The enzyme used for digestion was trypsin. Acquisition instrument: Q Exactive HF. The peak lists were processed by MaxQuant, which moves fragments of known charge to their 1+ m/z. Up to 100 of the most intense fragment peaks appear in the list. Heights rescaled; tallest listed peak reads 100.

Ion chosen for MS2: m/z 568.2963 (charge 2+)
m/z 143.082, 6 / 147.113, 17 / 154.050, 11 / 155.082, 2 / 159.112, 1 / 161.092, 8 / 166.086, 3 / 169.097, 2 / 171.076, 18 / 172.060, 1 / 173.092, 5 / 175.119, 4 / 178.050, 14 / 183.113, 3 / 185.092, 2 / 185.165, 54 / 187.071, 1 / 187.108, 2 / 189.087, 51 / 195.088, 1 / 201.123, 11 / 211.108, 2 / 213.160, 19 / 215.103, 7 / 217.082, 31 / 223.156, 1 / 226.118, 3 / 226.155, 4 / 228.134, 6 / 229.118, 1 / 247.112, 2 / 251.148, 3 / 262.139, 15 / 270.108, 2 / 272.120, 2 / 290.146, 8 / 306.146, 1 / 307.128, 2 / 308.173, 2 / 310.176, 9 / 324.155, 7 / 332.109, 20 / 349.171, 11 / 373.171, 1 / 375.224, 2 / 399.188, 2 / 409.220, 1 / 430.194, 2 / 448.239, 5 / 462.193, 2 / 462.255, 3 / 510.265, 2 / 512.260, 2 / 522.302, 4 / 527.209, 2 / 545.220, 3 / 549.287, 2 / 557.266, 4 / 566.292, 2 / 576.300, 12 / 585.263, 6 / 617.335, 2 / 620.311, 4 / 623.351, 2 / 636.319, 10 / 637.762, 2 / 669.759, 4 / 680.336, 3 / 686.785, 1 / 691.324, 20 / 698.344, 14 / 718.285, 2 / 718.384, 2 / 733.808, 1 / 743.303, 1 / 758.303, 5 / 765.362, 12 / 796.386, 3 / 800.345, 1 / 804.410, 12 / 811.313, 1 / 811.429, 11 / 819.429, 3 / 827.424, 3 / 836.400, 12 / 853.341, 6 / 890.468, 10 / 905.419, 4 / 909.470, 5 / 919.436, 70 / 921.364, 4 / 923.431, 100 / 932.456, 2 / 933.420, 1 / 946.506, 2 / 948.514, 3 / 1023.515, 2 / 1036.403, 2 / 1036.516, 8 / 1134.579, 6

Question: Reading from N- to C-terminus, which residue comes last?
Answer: Residue: lysine (K).

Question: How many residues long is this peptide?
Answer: Number of residues: 11.

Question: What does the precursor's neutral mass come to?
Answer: M = (m/z − 1.00728) × 2 = 1134.578 Da.

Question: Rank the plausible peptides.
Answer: VLSAESTVSDK (99%)

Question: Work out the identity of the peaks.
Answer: {"y1": 147.113, "y2": 262.139, "y3": 349.171, "y4": 448.239, "y5": 549.287, "y6": 636.319, "y7": 765.362, "y8": 836.400, "y9": 923.431, "y10": 1036.516, "b2": 213.160, "y9-H2O": 905.419, "a2": 185.165}

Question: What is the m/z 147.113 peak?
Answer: m/z 147.113 is y1: the last residue (K), charge 1+.

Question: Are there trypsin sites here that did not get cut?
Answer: It has none.

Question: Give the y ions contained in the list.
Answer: y1, y2, y3, y4, y5, y6, y7, y8, y9 and y10.